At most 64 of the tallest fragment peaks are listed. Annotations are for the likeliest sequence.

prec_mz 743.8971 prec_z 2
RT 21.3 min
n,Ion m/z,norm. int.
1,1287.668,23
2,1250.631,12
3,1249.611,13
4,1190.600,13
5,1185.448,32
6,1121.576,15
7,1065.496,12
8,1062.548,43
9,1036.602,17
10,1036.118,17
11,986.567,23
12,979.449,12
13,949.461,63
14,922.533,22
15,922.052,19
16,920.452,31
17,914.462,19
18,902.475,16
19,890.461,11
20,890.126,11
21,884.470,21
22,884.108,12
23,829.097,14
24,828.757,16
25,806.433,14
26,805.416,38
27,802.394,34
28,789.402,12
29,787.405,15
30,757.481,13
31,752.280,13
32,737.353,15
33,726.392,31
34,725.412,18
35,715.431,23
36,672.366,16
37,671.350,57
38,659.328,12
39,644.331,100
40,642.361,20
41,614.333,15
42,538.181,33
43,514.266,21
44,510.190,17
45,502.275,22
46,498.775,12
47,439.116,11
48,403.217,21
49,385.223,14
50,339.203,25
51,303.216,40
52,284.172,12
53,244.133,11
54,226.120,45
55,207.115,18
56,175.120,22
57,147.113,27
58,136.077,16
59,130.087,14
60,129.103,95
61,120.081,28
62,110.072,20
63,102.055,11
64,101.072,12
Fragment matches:
ion	m/z
y11 2+	644.331
y8	949.461
y6	671.350
y9	1062.548
y7	802.394
Imm-F	120.081
internal PQL	339.203
y11	1287.668
y1	175.120
y5	614.333
y10	1190.600
Imm-Q	101.072
Imm-E	102.055
Interpretation: KAPQLFMGPVENR
Match confidence: 99%
Elemental formula: C66H107N19O18S; Mass error: +2.3 ppm; Cleavages seen: 8 of 12; Taxon: Acididesulfobacillus acetoxydans; Measured neutral mass: 1485.780 Da

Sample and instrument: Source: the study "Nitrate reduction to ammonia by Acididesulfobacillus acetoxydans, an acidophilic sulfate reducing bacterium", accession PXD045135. The sample was obtained from Acididesulfobacillus acetoxydans. Enzyme used for proteolysis: trypsin. The fragmentation method was HCD, and the measurements were made on Orbitrap Exploris 480.